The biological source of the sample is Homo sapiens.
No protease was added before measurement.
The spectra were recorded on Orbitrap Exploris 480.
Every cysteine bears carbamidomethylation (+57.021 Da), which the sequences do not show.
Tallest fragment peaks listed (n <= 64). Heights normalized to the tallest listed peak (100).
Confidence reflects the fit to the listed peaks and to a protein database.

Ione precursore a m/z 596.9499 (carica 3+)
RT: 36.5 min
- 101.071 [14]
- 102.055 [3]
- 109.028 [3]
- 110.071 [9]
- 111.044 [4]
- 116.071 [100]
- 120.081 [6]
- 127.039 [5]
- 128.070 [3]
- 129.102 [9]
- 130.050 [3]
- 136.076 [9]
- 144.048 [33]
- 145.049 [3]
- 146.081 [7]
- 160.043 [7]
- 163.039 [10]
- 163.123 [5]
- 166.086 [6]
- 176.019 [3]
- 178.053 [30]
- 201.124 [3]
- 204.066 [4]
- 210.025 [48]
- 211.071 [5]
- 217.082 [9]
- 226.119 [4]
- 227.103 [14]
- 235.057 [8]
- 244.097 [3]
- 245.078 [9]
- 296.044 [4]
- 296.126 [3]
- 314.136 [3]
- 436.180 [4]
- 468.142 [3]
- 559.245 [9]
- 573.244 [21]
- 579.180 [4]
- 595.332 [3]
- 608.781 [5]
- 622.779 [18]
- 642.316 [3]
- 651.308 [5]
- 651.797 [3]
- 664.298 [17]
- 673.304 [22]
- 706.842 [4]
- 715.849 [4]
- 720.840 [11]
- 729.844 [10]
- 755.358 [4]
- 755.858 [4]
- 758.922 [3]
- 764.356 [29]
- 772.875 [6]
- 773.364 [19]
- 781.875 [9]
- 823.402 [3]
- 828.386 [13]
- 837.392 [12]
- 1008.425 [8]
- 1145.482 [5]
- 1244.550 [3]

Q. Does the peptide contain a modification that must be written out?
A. Modifications to report: none.

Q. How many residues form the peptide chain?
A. It has 15 residues.

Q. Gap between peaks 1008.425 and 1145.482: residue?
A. Here the gap is 137.057, a match for histidine (H) with its residue mass of 137.059.

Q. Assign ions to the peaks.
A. 116.071 -> y1+ +P, 245.078 -> b2+ +DE, 1008.425 -> b8+, 1145.482 -> b9+ +H, 573.244 -> b9++, 1244.550 -> b10+ +V, 622.779 -> b10++, 673.304 -> b11++ +T, 729.844 -> b12++ +L, 773.364 -> b13++ +S, 837.392 -> b14++ +Q, 226.119 -> y2-H2O+, 227.103 -> y2-NH3+, 314.136 -> y3-NH3+, 664.298 -> b11-H2O++, 720.840 -> b12-H2O++, 764.356 -> b13-H2O++, 828.386 -> b14-H2O++, 217.082 -> a2+, 201.124 -> internal VT, 101.071 -> immonium Q, 102.055 -> immonium E, 110.071 -> immonium H, 136.076 -> immonium Y

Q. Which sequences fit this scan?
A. DEYACRVNHVTLSQP - very strong

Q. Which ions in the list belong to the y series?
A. y1.